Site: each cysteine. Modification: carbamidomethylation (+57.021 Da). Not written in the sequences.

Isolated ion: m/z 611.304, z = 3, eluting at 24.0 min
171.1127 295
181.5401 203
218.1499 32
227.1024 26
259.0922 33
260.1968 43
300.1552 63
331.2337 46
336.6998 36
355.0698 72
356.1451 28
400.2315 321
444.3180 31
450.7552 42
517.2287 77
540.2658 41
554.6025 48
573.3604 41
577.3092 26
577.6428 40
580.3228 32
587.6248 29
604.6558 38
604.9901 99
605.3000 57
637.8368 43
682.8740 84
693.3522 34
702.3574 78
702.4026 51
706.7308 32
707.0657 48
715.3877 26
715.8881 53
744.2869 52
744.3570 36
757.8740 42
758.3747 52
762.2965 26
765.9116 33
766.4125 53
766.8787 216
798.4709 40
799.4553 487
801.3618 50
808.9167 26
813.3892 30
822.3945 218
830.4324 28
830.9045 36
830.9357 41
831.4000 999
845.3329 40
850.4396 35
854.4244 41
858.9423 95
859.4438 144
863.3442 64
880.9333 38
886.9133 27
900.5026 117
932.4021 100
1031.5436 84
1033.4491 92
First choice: AVEEEDKMTPEQ[+0.9840]LAIK 99%
Molecular formula: C78H130N18O30S | Calculated mass: 1830.8921 Da | Matched intensity: 71% | Cleavages seen: 14 of 15 | Measured neutral mass: 1830.890 Da
Ion assignments: 260.1968 (y2+), 331.2337 (y3+), 444.3180 (y4+), 573.3604 (y5+), 702.4026 (y6+), 799.4553 (y7+), 400.2315 (y7++), 900.5026 (y8+), 450.7552 (y8++), 1031.5436 (y9+), 580.3228 (y10++), 637.8368 (y11++), 702.3574 (y12++), 766.8787 (y13++), 831.4000 (y14++), 554.6025 (y14+++), 880.9333 (y15++), 587.6248 (y15+++), 171.1127 (b2+), 300.1552 (b3+), 801.3618 (b7+), 932.4021 (b8+), 1033.4491 (b9+), 517.2287 (b9++), 693.3522 (y12-H2O++), 757.8740 (y13-H2O++), 822.3945 (y14-H2O++), 605.3000 (p-H2O+++), 227.1024 (internal PE), 259.0922 (internal EE), 356.1451 (internal PEQ[+0.9840]), 540.2658 (internal PEQ[+0.9840]LA), 758.3747 (y13-H2O++ M+1)

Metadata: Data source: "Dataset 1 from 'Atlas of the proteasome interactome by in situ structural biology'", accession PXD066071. The sample was obtained from Homo sapiens. In situ photo-crosslinking (SDA, UV) of HCT116 cells with a tagged proteasome subunit, followed by pull-down and crosslinking mass spectrometry to map proteasome interactions. These runs are size-exclusion fractions of enriched crosslinked peptides from the 26S proteasome, measured with a BoxCar method. For digestion, trypsin was used. The instrument in this experiment was Orbitrap Eclipse.